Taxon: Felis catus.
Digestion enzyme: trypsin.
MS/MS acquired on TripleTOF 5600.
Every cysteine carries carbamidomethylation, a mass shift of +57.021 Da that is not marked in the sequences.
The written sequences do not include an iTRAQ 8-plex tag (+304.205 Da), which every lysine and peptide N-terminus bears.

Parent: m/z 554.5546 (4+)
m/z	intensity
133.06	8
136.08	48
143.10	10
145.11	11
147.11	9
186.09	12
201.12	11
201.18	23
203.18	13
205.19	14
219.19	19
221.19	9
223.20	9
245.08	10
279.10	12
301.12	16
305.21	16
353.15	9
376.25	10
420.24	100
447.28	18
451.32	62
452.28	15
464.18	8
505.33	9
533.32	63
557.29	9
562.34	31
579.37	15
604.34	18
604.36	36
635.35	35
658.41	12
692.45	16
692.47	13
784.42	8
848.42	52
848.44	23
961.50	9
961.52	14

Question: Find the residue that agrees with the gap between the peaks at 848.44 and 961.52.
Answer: Here the gap is 113.08, a match for leucine or isoleucine (L/I) with its residue mass of 113.08.

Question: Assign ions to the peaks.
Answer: 451.32 y1 | 579.37 y2 | 692.47 y3 | 420.24 b1 | 533.32 b2 | 604.36 b3 | 848.44 b5 | 961.52 b6 | 562.34 y2-NH3 | 505.33 a2 | 186.09 int(GQ) | 245.08 int(ED) | 279.10 int(YD) | 301.12 int(DGQ) | 136.08 imm Y | 305.21 intact tag

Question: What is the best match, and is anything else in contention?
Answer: {"DLAEDLYDGQVLQK": "99%"}

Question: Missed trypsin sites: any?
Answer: None.